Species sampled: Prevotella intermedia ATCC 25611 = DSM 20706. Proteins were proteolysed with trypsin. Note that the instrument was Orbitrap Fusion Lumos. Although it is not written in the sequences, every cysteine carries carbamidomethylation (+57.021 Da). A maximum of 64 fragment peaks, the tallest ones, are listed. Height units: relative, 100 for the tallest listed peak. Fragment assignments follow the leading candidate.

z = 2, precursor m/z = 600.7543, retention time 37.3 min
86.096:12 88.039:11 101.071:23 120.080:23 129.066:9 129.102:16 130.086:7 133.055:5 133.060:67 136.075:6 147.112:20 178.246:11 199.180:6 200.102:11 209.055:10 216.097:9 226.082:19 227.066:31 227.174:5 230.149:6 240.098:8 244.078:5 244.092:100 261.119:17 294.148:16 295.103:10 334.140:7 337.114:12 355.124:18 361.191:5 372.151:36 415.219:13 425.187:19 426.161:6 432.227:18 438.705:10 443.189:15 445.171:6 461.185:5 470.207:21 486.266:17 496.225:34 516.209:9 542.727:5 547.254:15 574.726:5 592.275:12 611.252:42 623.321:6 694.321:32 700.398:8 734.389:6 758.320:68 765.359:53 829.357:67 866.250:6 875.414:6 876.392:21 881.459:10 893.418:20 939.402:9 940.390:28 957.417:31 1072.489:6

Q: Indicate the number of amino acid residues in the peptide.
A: A total of 10 residues.

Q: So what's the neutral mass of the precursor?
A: M = (m/z − 1.00728) × 2 = 1199.494 Da.

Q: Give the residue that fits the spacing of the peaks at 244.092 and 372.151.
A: The match is glutamine (Q): gap 128.059, residue mass 128.059.

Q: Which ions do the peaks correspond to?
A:
147.112,y1 +K
294.148,y2 +M(ox)
425.187,y3 +M
496.225,y4 +A
611.252,y5 +D
758.320,y6 +F
829.357,y7 +A
957.417,y8 +Q
244.092,b2 +DQ
372.151,b3 +Q
443.189,b4 +A
129.102,y1-H2O
130.086,y1-NH3
230.149,y2-CH4SO
361.191,y3-CH4SO
432.227,y4-CH4SO
547.254,y5-CH4SO
694.321,y6-CH4SO
765.359,y7-CH4SO
893.418,y8-CH4SO
939.402,y8-H2O
940.390,y8-NH3
470.207,y8-H2O^2
226.082,b2-H2O
227.066,b2-NH3
355.124,b3-NH3
426.161,b4-NH3
88.039,a1
216.097,a2
200.102,int QA
334.140,int AFD
101.071,Imm-Q
120.080,Imm-F

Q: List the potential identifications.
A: DQQAFDAMM(ox)K (prob. 0.95)

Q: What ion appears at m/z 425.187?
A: Identity of m/z 425.187: y3 - the last 3 residues (MMK), charge 1+.

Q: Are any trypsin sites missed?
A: None.

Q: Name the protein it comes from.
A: Probable zinc protease pqqL (PI172_0425, A0AAD1BGP7), residues 642 to 651 (shared; other genes: 13).